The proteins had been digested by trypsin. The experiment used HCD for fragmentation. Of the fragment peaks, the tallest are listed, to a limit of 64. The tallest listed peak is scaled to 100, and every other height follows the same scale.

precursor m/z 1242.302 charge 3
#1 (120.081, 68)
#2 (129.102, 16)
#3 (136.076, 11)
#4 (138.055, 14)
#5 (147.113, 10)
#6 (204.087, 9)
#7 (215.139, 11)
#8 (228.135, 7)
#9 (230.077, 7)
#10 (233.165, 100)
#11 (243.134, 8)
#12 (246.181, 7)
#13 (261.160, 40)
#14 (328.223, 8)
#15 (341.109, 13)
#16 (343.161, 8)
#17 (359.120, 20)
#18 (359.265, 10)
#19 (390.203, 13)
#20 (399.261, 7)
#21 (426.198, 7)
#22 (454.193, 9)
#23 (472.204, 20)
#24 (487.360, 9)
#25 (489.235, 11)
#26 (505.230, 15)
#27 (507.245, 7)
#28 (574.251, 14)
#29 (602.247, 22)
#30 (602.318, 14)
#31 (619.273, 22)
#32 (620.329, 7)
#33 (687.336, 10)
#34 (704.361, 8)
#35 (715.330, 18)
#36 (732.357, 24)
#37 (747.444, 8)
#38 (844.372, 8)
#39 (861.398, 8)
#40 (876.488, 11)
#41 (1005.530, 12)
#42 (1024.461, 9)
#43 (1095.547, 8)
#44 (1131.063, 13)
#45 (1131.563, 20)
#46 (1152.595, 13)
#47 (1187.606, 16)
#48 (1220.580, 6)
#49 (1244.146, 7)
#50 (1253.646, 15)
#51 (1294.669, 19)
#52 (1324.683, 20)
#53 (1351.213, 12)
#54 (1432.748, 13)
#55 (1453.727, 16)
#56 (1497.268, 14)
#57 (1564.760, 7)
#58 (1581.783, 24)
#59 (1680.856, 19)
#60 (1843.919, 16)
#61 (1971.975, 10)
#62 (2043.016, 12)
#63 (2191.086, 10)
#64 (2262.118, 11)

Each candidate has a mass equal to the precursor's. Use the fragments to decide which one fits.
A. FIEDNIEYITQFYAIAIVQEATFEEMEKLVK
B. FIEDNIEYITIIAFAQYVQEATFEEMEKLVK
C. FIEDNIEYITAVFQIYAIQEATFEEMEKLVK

Choice B, FIEDNIEYITIIAFAQYVQEATFEEMEKLVK. Counting the matched b and y ions gives 25 for A, 31 for B and 24 for C.

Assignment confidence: 99%
Assignments: 120.081 F immonium, 129.102 y(1)-H2O, 136.076 Y immonium, 147.113 y(1), 215.139 internal IT, 228.135 internal NI, 230.077 internal DN, 233.165 a(2), 243.134 internal IE, 246.181 y(2), 261.160 b(2), 328.223 internal ITI, 341.109 internal EDN-H2O, 343.161 internal DNI, 359.120 internal EDN, 359.265 y(3), 390.203 b(3), 399.261 internal TIIA, 472.204 internal IEDN, 487.360 y(4), 505.230 b(4), 507.245 internal EYIT, 602.247 b(5)-NH3, 619.273 b(5), 704.361 a(6), 715.330 b(6)-NH3, 732.357 b(6), 747.444 y(6), 844.372 b(7)-NH3, 861.398 b(7), 876.488 y(7), 1005.530 y(8), 1024.461 b(8), 1095.547 y(18)^2+, 1131.063 y(19)^2+, 1131.563 y(19)^2+ isotope, 1152.595 y(9), 1187.606 y(20)^2+, 1220.580 b(10)-H2O, 1244.146 y(21)^2+, 1253.646 y(10), 1294.669 y(22)^2+, 1324.683 y(11), 1351.213 y(23)^2+, 1432.748 y(24)^2+, 1453.727 y(12), 1497.268 y(25)^2+, 1564.760 y(13)-NH3, 1581.783 y(13), 1680.856 y(14), 1843.919 y(15), 1971.975 y(16), 2043.016 y(17)